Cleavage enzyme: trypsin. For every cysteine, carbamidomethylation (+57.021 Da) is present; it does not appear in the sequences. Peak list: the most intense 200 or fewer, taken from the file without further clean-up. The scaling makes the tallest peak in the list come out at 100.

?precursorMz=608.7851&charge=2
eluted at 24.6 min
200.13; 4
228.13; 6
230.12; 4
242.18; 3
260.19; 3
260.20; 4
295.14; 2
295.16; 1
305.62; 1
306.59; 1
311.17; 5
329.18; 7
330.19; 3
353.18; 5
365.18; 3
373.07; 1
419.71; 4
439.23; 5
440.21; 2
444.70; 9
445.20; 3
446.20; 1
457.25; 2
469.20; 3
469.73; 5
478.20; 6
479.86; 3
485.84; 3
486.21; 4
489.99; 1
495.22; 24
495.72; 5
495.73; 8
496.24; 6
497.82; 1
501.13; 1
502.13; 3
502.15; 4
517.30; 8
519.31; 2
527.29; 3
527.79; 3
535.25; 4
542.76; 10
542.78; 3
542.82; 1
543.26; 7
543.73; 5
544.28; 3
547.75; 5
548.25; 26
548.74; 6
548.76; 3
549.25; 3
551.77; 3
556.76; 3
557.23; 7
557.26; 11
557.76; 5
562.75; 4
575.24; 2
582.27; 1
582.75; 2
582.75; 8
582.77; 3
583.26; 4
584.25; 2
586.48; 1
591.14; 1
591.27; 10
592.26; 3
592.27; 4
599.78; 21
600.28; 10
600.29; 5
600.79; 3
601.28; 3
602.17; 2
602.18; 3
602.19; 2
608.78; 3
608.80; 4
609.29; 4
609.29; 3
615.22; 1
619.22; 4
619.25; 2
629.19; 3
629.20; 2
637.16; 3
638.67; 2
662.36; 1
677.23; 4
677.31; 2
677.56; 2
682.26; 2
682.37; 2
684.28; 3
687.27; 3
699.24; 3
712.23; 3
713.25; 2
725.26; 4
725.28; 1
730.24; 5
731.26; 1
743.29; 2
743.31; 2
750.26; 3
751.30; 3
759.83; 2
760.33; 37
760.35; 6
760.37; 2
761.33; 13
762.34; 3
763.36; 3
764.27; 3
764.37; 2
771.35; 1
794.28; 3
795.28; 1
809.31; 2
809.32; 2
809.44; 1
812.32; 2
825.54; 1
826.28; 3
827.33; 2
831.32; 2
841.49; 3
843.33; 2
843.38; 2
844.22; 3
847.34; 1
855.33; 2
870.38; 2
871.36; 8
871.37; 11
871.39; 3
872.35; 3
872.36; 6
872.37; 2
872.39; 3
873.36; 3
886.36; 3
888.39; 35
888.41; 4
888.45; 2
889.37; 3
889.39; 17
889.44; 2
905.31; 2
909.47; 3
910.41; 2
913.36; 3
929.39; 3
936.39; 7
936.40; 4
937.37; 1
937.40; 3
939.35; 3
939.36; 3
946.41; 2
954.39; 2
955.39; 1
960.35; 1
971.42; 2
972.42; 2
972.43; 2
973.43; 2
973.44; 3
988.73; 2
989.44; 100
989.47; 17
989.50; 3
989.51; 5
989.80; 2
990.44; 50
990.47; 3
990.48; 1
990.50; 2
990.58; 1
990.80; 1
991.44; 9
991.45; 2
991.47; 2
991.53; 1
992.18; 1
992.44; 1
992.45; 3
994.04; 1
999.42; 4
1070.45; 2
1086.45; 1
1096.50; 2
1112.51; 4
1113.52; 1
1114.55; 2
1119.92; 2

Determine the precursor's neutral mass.
1215.556 Da, calculated as (m/z − 1.00728) × 2.

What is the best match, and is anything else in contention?
NLTQY(ph)EQLK
Est. probability: 99%

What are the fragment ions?
228.13 is b2, 230.12 is int. TQ, 260.20 is y2, 311.17 is b3-H2O, 329.18 is b3, 330.19 is b3 13C, 439.23 is b4-H2O, 440.21 is b4-NH3, 444.70 is y6^2, 445.20 is y6^2 13C, 457.25 is b4, 486.21 is y7-H2O^2, 495.22 is y7^2, 495.72 is y7^2 13C, 495.73 is y7^2 13C, 517.30 is y4, 542.76 is y8-H2O^2, 543.26 is y8-H2O^2 13C, 551.77 is y8^2, 599.78 is prec-H2O^2, 600.28 is prec-H2O^2 13C, 608.78 is prec^2, 609.29 is prec^2 13C, 629.20 is int. QY(ph)EQ, 682.26 is b5-H2O, 743.31 is y5-NH3, 760.33 is y5, 761.33 is y5 13C, 762.34 is y5 13C2, 870.38 is y6-H2O, 871.36 is y6-NH3, 872.35 is y6-NH3 13C, 888.39 is y6, 939.36 is b7-H2O, 971.42 is y7-H2O, 972.42 is y7-H2O 13C, 989.44 is y7, 1070.45 is b8